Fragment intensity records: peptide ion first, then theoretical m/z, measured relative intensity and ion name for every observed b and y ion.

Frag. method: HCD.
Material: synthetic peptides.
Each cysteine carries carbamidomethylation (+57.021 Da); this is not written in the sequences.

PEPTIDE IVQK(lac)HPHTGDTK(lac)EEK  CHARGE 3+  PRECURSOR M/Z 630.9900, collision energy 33
147.11;9 "y(1)"
213.16;26 "b(2)"
276.16;13 "y(2)"
405.20;11 "y(3)"
607.29;14 "y(10)++"
675.82;17 "y(11)++"
706.36;18 "y(5)"
775.88;24 "y(12)++"
839.91;29 "y(13)++"
878.41;22 "y(7)"
889.44;38 "y(14)++"
979.46;26 "y(8)"
1116.52;13 "y(9)"
1213.57;100 "y(10)"

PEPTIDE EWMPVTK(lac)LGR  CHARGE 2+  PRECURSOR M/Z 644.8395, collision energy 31
175.12;22 "y(1)"
232.14;7 "y(2)"
316.13;34 "b(2)"
345.22;9 "y(3)"
373.23;1 "y(6)++"
421.76;28 "y(7)++"
447.17;3 "b(3)"
487.28;4 "y(8)++"
545.34;7 "y(4)"
646.39;25 "y(5)"
745.46;11 "y(6)"
842.51;100 "y(7)"
944.45;1 "b(7)"
973.55;17 "y(8)"
1159.63;1 "y(9)"

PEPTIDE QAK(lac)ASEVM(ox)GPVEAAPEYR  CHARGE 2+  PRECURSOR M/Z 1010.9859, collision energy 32
175.12;35 "y(1)"
200.10;4 "b(2)"
338.18;25 "y(2)"
400.22;49 "b(3)"
471.26;2 "b(4)"
558.29;12 "b(5)"
564.28;100 "y(4)"
618.29;7 "y(11)++"
635.31;29 "y(5)"
706.35;27 "y(6)"
835.39;40 "y(7)"
911.44;7 "y(16)++"
990.46;2 "b(9)"
1031.52;20 "y(9)"
1087.51;7 "b(10)"
1088.54;43 "y(10)"
1186.58;4 "b(11)"
1235.57;53 "y(11)"
1334.64;17 "y(12)"
1457.69;7 "b(14)"
1463.68;3 "y(13)"
1550.72;2 "y(14)"
1621.75;22 "y(15)"

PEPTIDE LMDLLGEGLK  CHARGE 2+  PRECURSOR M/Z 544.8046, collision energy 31
147.11;25 "y(1)"
245.13;30 "b(2)"
260.20;6 "y(2)"
317.22;26 "y(3)"
360.16;35 "b(3)"
422.74;1 "y(8)++"
446.26;18 "y(4)"
503.28;35 "y(5)"
586.33;2 "b(5)"
616.37;30 "y(6)"
729.45;15 "y(7)"
844.48;100 "y(8)"

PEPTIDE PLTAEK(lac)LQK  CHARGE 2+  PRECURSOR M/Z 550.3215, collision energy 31
147.11;33 "y(1)"
211.14;51 "b(2)"
275.17;11 "y(2)"
312.19;15 "b(3)"
356.70;2 "b(6)++"
359.21;67 "y(5)++"
383.23;4 "b(4)"
388.26;14 "y(3)"
394.73;1 "y(6)++"
413.24;2 "b(7)++"
445.25;2 "y(7)++"
501.80;1 "y(8)++"
512.27;5 "b(5)"
588.37;16 "y(4)"
712.39;7 "b(6)"
717.41;11 "y(5)"
788.45;20 "y(6)"
889.50;100 "y(7)"
953.53;1 "b(8)"
1002.58;26 "y(8)"

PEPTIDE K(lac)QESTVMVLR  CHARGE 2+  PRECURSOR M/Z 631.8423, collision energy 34
175.12;14 "y(1)"
288.20;7 "y(2)"
329.18;27 "b(2)"
387.27;6 "y(3)"
458.22;10 "b(3)"
518.31;13 "y(4)"
545.26;1 "b(4)"
617.38;11 "y(5)"
718.43;15 "y(6)"
805.46;41 "y(7)"
934.50;100 "y(8)"
1062.56;29 "y(9)"

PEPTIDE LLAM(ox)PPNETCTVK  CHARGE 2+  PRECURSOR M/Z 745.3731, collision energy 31
147.11;23 "y(1)"
227.18;49 "b(2)"
246.18;7 "y(2)"
298.21;100 "b(3)"
347.23;13 "y(3)"
445.25;47 "b(4)"
507.26;2 "y(4)"
737.35;1 "y(6)"
983.49;8 "b(9)"
1192.53;1 "y(10)"
1263.57;2 "y(11)"

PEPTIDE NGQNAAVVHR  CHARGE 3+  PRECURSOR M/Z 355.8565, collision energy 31
156.59;8 "y(2)++"
172.07;27 "b(2)"
175.12;100 "y(1)"
206.13;11 "y(3)++"
255.66;42 "y(4)++"
291.18;14 "y(5)++"
300.13;4 "b(3)"
312.18;67 "y(2)"
326.70;21 "y(6)++"
383.72;9 "y(7)++"
411.25;91 "y(3)"
447.75;2 "y(8)++"
476.26;13 "y(9)++"
510.31;87 "y(4)"
581.35;38 "y(5)"
652.39;12 "y(6)"
766.43;9 "y(7)"

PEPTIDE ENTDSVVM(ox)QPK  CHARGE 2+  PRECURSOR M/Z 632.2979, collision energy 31
147.11;100 "y(1)"
244.09;29 "b(2)"
244.17;41 "y(2)"
345.14;24 "b(3)"
460.23;12 "y(8)++"
519.26;73 "y(4)"
567.78;3 "y(10)++"
618.33;75 "y(5)"
717.40;26 "y(6)"
804.43;39 "y(7)"
919.46;31 "y(8)"
1020.50;14 "y(9)"

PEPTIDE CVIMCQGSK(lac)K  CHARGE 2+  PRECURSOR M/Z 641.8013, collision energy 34
147.11;66 "y(1)"
347.23;79 "y(2)"
434.26;54 "y(3)"
491.28;100 "y(4)"
619.34;39 "y(5)"
664.26;12 "b(5)"